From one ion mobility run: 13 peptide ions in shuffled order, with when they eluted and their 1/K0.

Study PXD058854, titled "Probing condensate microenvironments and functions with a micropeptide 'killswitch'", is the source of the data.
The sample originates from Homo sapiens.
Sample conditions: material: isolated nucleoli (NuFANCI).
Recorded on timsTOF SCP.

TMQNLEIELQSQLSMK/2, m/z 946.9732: 48.6 min, 1/K0 1.128
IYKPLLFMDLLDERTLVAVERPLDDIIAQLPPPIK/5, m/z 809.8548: 63.7 min, 1/K0 1.013
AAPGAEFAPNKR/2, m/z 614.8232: 15.6 min, 1/K0 0.951
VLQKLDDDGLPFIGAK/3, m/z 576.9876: 42.4 min, 1/K0 0.824
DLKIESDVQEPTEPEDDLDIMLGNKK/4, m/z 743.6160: 44.3 min, 1/K0 0.917
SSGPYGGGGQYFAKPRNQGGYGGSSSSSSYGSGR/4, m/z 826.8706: 21.2 min, 1/K0 0.948
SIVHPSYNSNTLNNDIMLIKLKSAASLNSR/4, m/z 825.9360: 43.9 min, 1/K0 1.033
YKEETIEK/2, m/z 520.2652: 11.4 min, 1/K0 0.816
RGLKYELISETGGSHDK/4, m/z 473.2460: 20.7 min, 1/K0 0.787
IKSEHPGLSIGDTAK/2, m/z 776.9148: 17.8 min, 1/K0 1.050
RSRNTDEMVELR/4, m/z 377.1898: 17.0 min, 1/K0 0.715
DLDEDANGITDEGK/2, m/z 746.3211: 22.3 min, 1/K0 0.997
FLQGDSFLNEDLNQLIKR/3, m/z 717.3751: 51.6 min, 1/K0 0.958